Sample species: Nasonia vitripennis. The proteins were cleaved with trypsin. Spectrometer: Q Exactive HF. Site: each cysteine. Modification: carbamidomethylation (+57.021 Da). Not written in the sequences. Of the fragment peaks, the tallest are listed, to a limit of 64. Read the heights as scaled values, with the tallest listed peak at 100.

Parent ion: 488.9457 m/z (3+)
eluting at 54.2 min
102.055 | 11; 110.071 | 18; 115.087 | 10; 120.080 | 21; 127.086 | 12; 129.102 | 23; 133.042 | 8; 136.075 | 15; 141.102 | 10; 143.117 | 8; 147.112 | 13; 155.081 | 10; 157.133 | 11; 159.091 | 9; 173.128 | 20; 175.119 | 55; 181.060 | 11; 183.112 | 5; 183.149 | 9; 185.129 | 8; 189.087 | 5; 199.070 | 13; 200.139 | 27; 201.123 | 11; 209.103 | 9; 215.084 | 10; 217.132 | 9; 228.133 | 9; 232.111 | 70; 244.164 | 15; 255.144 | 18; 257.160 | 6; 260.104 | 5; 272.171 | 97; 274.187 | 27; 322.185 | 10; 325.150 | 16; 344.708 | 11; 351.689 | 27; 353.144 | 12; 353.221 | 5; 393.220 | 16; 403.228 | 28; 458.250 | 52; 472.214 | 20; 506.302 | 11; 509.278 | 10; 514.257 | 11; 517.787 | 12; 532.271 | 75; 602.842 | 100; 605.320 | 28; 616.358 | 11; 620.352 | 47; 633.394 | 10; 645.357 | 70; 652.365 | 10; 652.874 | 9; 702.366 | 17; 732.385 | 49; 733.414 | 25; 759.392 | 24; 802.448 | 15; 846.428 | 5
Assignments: 102.055 is Imm-E | 110.071 is Imm-H | 157.133 is a2 | 175.119 is y1 | 185.129 is b2 | 257.160 is y2-NH3 | 274.187 is y2 | 322.185 is b3 | 393.220 is b4 | 403.228 is y3 | 506.302 is b5 | 514.257 is y4-H2O | 532.271 is y4 | 620.352 is b6 | 645.357 is y5 | 732.385 is y6 | 802.448 is b8-H2O
Assignment: LAHALNLSLEEVR (confidence 0.99)
Modifications: none
Mass error: +3.8 ppm
Intensity explained: 34%
Bond coverage: 11 of 12
Residues the ladder does not order: L1-A2
Another precursor seems to contribute: ESGPFWPR [z=2] - 272.171 is y2 | 458.250 is y3 | 605.320 is y4 | 702.366 is y5 | 759.392 is y6 | 846.428 is y7